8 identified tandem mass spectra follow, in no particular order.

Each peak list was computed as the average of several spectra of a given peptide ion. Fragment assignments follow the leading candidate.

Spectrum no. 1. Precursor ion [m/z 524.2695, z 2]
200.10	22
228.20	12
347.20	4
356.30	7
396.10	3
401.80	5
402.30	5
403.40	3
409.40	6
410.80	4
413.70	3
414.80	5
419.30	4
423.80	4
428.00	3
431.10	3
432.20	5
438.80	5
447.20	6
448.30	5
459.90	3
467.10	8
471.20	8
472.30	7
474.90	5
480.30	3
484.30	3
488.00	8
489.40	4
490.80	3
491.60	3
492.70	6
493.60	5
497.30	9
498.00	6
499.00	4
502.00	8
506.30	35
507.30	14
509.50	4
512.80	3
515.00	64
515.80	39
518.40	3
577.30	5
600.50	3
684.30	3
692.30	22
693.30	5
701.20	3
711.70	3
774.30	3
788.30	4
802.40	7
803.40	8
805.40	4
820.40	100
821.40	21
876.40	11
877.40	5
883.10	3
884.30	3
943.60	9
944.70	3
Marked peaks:
mz,ion
347.20,y3 +SIK
577.30,y5 +ET
692.30,y6 +D
820.40,y7 +Q
228.20,b2 +NI
356.30,b3 +Q
471.20,b4 +D
788.30,b7 +ETS
802.40,y7-H2O
803.40,y7-NH3
684.30,b6-NH3
200.10,a2
515.00,precursor-H2O++
693.30,y6 M+1
821.40,y7 M+1
Top candidate: NIQDETSIK [confident]

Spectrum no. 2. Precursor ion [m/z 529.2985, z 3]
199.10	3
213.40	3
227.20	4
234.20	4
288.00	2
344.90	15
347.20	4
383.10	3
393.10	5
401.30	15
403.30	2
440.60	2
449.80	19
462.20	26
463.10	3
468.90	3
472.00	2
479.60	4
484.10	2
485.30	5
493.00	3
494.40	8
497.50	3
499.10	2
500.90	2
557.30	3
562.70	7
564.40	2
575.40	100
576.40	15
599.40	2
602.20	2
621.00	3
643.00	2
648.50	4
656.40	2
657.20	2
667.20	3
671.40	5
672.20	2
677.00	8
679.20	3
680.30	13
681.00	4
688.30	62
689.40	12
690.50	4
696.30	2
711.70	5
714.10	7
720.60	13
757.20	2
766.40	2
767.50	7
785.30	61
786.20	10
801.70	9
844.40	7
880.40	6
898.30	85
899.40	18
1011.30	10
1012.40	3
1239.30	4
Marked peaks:
mz,ion
575.40,y4
688.30,y5 +L
344.90,y5++
680.30,y11++
227.20,b2 +LI
898.30,b8
449.80,b8++
1011.30,b9 +L
599.40,b10++ +W
656.40,b11++ +N
720.60,b12++ +K
557.30,y4-H2O
785.30,y6-NH3
766.40,b7-H2O
880.40,b8-H2O
199.10,a2
576.40,y4 M+1
689.40,y5 M+1
786.20,y6-NH3 M+1
899.40,b8 M+1
1012.40,b9 M+1
Top candidate: LISNSRLNLWNKQ [confident]

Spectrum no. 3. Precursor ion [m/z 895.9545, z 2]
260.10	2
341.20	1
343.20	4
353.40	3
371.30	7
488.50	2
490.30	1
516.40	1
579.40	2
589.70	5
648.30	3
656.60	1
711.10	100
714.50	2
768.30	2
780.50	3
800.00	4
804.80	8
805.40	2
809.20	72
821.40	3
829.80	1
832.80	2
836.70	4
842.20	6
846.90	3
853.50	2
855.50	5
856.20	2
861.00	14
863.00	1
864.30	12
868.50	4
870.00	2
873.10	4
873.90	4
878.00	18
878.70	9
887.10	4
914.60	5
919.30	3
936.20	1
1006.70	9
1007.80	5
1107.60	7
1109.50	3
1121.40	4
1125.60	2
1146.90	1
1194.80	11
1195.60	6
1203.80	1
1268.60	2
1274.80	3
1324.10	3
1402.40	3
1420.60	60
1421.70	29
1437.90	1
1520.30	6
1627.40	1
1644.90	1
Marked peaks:
mz,ion
488.50,y4
804.80,y7 +NTT
1006.70,y9 +TT
1107.60,y10 +T
1194.80,y11 +S
1420.60,y13 +PE
711.10,y13++
809.20,y15++ +PV
371.30,b4
1644.90,b16
353.40,b4-H2O
868.50,b9-H2O
343.20,a4
887.10,precursor-H2O++
1007.80,y9 M+1
1421.70,y13 M+1
Top candidate: SSPVPESTTTNTTEVLK [confident]

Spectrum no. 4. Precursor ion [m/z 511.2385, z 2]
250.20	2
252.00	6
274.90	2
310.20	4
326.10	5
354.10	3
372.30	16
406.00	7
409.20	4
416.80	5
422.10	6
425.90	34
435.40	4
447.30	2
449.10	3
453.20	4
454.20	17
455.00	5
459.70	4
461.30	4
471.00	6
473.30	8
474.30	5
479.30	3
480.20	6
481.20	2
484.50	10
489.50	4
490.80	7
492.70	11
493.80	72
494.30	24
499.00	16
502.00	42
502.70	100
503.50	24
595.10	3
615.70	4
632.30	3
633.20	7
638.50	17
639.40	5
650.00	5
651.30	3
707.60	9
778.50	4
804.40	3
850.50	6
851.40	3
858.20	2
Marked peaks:
mz,ion
372.30,y4
638.50,y6 +EH
850.50,y8 +PD
425.90,y8++
454.20,y9++ +G
804.40,b8
632.30,b6-H2O
633.20,b6-NH3
502.70,precursor-H2O++
639.40,y6 M+1
851.40,y8 M+1
Top candidate: NGPDEHPGAK [confident]

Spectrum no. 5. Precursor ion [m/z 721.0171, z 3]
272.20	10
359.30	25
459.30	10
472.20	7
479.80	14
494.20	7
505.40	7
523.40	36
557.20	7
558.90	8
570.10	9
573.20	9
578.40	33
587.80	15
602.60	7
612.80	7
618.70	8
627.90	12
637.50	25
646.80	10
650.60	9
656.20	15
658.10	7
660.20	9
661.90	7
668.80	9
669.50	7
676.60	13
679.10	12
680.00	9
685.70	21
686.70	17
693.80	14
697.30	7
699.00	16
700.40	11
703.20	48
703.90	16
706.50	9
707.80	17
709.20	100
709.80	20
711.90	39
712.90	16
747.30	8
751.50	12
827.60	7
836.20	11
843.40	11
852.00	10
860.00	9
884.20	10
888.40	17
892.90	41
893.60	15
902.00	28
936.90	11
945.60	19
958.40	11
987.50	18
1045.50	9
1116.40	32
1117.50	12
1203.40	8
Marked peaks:
mz,ion
272.20,y2 +PR
359.30,y3 +S
472.20,y4 +L
573.20,y5 +T
660.20,y6 +S
747.30,y7 +S
958.40,y9 +PN
479.80,y9++
1045.50,y10 +S
523.40,y10++
587.80,y11++ +E
637.50,y12++ +V
852.00,y16++
459.30,b5
888.40,b9
987.50,b10 +V
494.20,b10++
1116.40,b11 +E
558.90,b11++
1203.40,b12 +S
602.60,b12++
707.80,b14++ +PN
945.60,b19++
699.00,b14-H2O++
1117.50,b11 M+1
Top candidate: SGSQVSDQVVESPNSSTLSPR [confident]

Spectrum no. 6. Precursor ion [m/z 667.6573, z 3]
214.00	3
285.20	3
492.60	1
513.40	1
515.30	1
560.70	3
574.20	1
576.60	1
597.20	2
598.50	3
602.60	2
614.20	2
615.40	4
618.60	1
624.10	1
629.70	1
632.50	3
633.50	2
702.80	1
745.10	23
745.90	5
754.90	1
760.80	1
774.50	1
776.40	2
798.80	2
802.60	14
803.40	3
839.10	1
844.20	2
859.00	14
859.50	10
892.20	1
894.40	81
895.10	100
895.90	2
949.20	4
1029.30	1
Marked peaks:
mz,ion
745.10,y11++
802.60,y12++ +D
859.00,y13++ +I
894.40,y14++ +A
214.00,b2 +NV
285.20,b3 +A
Top candidate: NVAIDPSFKPFYEWC[+57.0215]K [probable]

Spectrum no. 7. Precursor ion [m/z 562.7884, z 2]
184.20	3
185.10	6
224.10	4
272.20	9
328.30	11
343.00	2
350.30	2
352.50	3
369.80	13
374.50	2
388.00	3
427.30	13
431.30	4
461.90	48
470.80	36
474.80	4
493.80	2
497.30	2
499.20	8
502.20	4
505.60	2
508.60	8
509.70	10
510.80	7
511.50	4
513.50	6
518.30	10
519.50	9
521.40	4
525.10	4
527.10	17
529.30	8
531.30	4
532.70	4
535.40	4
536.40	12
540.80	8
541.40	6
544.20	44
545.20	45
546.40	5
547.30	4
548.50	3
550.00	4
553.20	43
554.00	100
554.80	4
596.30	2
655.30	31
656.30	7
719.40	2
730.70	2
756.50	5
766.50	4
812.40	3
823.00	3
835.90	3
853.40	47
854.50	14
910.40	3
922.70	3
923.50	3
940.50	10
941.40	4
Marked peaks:
mz,ion
655.30,y6
328.30,y6++
756.50,y7 +T
427.30,y8++ +P
940.50,y9 +S
470.80,y9++
185.10,b2 +SP
369.80,y7-H2O++
923.50,y9-NH3
461.90,y9-H2O++
272.20,y2 or b3
853.40,y8 or b9
554.00,precursor-H2O++
656.30,y6 M+1
941.40,y9 M+1
Top candidate: SPSPTPQSAPR [confident]

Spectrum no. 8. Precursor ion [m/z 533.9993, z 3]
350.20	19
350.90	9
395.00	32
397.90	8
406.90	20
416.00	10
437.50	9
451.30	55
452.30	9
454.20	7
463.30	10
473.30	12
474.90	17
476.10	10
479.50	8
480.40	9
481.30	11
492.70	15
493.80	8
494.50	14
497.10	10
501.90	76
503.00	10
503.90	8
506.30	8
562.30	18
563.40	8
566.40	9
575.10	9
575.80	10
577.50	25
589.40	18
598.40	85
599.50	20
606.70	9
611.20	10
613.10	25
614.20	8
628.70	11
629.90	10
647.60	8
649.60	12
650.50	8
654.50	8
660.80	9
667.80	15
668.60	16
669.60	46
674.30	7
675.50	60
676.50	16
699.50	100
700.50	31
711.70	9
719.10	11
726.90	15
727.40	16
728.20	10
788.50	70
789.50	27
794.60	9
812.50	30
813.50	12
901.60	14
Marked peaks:
mz,ion
598.40,y5
699.50,y6 +T
350.20,y6++
812.50,y7 +I
406.90,y7++
463.30,y8++ +L
562.30,b4
675.50,b5 +L
788.50,b6 +L
395.00,b6++
901.60,b7 +I
451.30,b7++
501.90,b8++ +T
727.40,b12++
397.90,y7-H2O++
654.50,b11-H2O++
563.40,b4 M+1
599.50,y5 M+1
676.50,b5 M+1
700.50,y6 M+1
789.50,b6 M+1
813.50,y7 M+1
Top candidate: RYIELLITPLLQK [confident]

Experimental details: Sample source (organism): Schizosaccharomyces pombe. Peptide fragmentation: CID. Low-resolution MS/MS; allow 0.5 m/z on fragment masses.